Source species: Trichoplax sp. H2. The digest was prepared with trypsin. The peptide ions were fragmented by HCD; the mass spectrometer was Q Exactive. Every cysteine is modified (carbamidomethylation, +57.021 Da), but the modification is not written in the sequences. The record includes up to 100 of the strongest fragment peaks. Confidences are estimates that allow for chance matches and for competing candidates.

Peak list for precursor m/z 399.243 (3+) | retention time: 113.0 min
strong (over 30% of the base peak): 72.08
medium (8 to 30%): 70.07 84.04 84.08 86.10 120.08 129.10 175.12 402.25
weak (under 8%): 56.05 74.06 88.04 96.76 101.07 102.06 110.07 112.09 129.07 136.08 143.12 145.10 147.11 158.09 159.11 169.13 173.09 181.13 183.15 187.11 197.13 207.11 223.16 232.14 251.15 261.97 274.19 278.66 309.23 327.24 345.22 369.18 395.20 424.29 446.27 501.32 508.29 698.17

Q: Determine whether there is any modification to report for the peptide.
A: No.

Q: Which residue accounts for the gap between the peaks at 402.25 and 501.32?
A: Gap of 99.07 observed, consistent with residue mass 99.07 for valine (V).

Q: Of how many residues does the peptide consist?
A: 12 amino acid residues.

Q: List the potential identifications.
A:
1) KVVPVGDVGLGR [99%]

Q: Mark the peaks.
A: y1+ at 175.12; y2+ at 232.14; y3+ at 345.22; y4+ at 402.25; y5+ at 501.32; b3+ at 327.24; b4+ at 424.29; y1-NH3+ at 158.09; b3-H2O+ at 309.23; int. VP-CO at 169.13; int. VP at 197.13; int. PVGD at 369.18; imm P at 70.07; imm V at 72.08; imm K-NH3 at 84.08; imm L/I at 86.10; imm D at 88.04; imm R-NH3 at 112.09

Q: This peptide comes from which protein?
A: JmjC domain-containing protein (TRIADDRAFT_57484, B3RZK0, Trichoplax adhaerens), residues 111 to 122.

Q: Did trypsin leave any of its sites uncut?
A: 1; cleavage was missed after K1.

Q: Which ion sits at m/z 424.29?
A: m/z 424.29: b4+, the first 4 residues (KVVP), charge 1+.